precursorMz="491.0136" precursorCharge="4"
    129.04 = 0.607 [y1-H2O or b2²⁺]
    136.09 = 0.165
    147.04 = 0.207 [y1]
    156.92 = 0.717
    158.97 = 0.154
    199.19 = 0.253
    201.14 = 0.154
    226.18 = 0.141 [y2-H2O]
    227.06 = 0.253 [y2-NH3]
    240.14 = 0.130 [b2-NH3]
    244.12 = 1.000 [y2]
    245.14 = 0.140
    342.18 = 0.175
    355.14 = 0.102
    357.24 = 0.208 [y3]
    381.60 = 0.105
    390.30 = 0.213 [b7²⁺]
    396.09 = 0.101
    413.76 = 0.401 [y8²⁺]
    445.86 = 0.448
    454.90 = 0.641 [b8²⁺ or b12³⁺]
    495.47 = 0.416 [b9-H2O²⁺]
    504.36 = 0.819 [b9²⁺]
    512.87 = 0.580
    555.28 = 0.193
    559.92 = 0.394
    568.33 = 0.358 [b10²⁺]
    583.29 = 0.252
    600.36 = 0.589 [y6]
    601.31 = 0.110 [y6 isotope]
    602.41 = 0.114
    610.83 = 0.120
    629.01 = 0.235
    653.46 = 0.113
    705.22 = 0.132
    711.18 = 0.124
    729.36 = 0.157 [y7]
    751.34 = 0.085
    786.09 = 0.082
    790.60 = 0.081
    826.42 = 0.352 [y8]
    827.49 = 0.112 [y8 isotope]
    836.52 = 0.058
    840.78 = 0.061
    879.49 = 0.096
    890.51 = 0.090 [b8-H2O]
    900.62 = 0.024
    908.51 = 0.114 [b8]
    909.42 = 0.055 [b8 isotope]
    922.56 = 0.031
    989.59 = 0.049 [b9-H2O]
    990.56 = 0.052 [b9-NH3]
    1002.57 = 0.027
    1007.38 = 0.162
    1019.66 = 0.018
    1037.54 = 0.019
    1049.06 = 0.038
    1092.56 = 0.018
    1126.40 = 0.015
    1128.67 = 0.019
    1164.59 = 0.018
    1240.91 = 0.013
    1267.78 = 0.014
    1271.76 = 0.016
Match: KQKPPEAEVQPEDGALPK (0.99)
Modifications: none | Calculated mass: 1960.0266 Da | Mass error: -0.6 ppm | Explained intensity: 56% | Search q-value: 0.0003 | Stretches of unproven order: K1-A7, D13-A15

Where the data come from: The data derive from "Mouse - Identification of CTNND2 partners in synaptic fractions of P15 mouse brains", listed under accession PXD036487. Sample species: Mus musculus. Sample details: strain: Swiss; material: brain synaptic membrane fraction; time: postnatal day 15. Peptides were generated by digestion with trypsin. The fragmentation method was HCD, and the measurements were made on Orbitrap Fusion. Fragment tolerance: 0.5 m/z.